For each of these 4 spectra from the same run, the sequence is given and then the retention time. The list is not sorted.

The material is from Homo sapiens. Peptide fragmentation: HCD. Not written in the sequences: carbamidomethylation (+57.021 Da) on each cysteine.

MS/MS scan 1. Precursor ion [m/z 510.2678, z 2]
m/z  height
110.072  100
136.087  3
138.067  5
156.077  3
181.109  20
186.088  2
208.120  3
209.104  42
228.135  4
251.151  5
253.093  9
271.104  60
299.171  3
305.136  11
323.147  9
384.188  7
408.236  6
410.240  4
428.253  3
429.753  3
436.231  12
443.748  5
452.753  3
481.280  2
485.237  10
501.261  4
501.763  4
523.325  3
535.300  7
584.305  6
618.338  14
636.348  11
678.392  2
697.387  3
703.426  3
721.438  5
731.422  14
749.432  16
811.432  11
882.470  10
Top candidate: HANIVTLHD, probability 0.99
Peak labels:
H immonium: 110.07
a2: 181.11
int(AN): 186.09
b2: 209.10
int(NI): 228.14
int(LH): 251.15
y2-H2O: 253.09
y2: 271.10
int(ANI): 299.17
b3-H2O: 305.14
b3: 323.15
y3: 384.19
a4: 408.24
int(NIVT): 428.25
b4: 436.23
b8++: 443.75
y4: 485.24
p-H2O++: 501.26
p-H2O++ isotope: 501.76
b5: 535.30
y5: 584.31
b6-H2O: 618.34
b6: 636.35
y6: 697.39
a7: 721.44
b7-H2O: 731.42
b7: 749.43
y7: 811.43
y8: 882.47
tR = 31.3 min

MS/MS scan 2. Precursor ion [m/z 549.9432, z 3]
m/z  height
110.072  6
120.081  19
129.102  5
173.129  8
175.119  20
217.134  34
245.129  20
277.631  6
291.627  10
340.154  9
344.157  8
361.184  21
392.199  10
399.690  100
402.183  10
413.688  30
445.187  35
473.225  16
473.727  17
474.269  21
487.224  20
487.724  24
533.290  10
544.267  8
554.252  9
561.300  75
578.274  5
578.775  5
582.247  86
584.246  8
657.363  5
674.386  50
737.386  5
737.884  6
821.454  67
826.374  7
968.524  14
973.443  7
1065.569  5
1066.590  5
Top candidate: DAMKHPFFLSLGER, probability 0.90
Peak labels:
H immonium: 110.07
F immonium: 120.08
y1: 175.12
int(PF-CO): 217.13
int(PF): 245.13
y3-NH3: 344.16
y3: 361.18
int(PFF): 392.20
y4: 474.27
y9++: 533.29
y5: 561.30
y6-NH3: 657.36
y6: 674.39
y7: 821.45
y8: 968.52
y9: 1065.57
tR = 53.2 min

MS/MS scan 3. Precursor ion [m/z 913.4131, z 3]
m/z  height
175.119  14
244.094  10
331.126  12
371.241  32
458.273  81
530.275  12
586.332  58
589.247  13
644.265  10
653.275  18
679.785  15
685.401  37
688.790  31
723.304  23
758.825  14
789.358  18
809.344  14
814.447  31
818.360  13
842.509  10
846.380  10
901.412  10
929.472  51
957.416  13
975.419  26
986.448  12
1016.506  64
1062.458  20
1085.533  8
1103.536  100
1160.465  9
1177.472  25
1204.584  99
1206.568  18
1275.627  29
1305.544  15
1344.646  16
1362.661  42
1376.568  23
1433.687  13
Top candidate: [Acetyl]-DLKMGSDGESDQASATSSDEVQSPVR, probability 0.90
Peak labels:
y1: 175.12
int(DQ): 244.09
int(SDQ): 331.13
y3: 371.24
y4: 458.27
b4: 530.28
y5: 586.33
b11++: 589.25
b12-H2O++: 644.27
b12++: 653.28
b13-H2O++: 679.79
y6: 685.40
b13++: 688.79
b14-H2O++: 723.30
b15-H2O++: 758.83
b7: 789.36
b16-H2O++: 809.34
y7: 814.45
b16++: 818.36
b8: 846.38
y8: 929.47
b9-H2O: 957.42
b9: 975.42
y9: 1016.51
b10: 1062.46
y10-H2O: 1085.53
y10: 1103.54
b11-NH3: 1160.47
b11: 1177.47
y11: 1204.58
y12: 1275.63
b12: 1305.54
y13-H2O: 1344.65
y13: 1362.66
b13: 1376.57
y14: 1433.69
tR = 34.4 min

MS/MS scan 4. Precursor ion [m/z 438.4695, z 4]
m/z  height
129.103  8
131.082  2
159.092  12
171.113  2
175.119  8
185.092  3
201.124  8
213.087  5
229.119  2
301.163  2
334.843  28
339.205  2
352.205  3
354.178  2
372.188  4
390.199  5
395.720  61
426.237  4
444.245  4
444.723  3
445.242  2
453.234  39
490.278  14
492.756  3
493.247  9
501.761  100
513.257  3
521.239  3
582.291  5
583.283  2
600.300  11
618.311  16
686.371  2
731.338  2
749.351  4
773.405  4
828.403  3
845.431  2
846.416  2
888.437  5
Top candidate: SLRSSSMPDSGRPAFR, probability 0.90
Peak labels:
y1: 175.12
int(PD-CO): 185.09
b2: 201.12
int(PD): 213.09
int(SGR): 301.16
y9+++: 334.84
y6++: 352.21
y7++: 395.72
y8-NH3++: 444.72
y8++: 453.23
y4: 490.28
y9-H2O++: 492.76
y9-NH3++: 493.25
y9++: 501.76
y6-NH3: 686.37
y7-NH3: 773.41
b8-H2O: 828.40
b8: 846.42
y8-NH3: 888.44
tR = 33.2 min